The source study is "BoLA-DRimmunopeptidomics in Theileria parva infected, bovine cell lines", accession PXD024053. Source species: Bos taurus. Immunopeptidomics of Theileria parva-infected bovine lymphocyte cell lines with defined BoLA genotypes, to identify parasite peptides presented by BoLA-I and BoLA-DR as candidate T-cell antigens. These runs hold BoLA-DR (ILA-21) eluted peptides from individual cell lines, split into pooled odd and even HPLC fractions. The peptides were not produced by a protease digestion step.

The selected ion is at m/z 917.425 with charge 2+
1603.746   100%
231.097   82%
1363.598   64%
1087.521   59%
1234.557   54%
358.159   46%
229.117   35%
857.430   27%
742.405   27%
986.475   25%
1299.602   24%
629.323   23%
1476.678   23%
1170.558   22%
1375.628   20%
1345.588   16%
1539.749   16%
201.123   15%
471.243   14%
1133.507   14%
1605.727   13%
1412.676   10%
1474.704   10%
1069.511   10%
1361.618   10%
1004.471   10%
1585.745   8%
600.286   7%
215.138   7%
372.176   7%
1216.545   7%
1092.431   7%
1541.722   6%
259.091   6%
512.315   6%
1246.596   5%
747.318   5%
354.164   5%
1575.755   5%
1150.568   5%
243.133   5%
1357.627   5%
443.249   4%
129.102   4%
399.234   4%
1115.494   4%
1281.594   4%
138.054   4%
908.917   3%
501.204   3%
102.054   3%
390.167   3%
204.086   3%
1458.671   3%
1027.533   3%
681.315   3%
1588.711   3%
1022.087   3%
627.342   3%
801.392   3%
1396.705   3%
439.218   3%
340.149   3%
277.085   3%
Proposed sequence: VEELEM[+15.9949]TEDIRLEPD
Confidence: 0.99
Modified residues: oxidation on M6
Elemental formula: C76H124N18O32S
Theoretical neutral mass: 1832.8350 Da
Backbone bonds with an ion: 12 of 14
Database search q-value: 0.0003
Measured neutral mass: 1832.835 Da
Stretches of unproven order: V1-E2, P14-D15
Fragment ions:
231.10: y2
629.32: y5
742.41: y6
857.43: y7
986.48: y8
1087.52: y9
1234.56: y10
1363.60: y11
1476.68: y12
1605.73: y13
229.12: b2
358.16: b3
471.24: b4
600.29: b5
747.32: b6
1092.43: b9
1361.62: b11
681.32: b11 2+
1474.70: b12
1603.75: b13
1069.51: y9-H2O
1170.56: y10-CH4SO
1216.55: y10-H2O
1299.60: y11-CH4SO
1345.59: y11-H2O
1412.68: y12-CH4SO
1458.67: y12-H2O
1541.72: y13-CH4SO
1588.71: y13-NH3
340.15: b3-H2O
1539.75: b13-CH4SO
1585.75: b13-H2O
201.12: a2
443.25: a4
1575.76: a13
215.14: int(EL-CO)
243.13: int(EL)
259.09: int(EE)
277.09: int(EM[+15.9949])
354.16: int(EEL-H2O)
372.18: int(EEL)
390.17: int(LEM[+15.9949])
399.23: int(RLE)
512.32: int(IRLE)
102.05: E immonium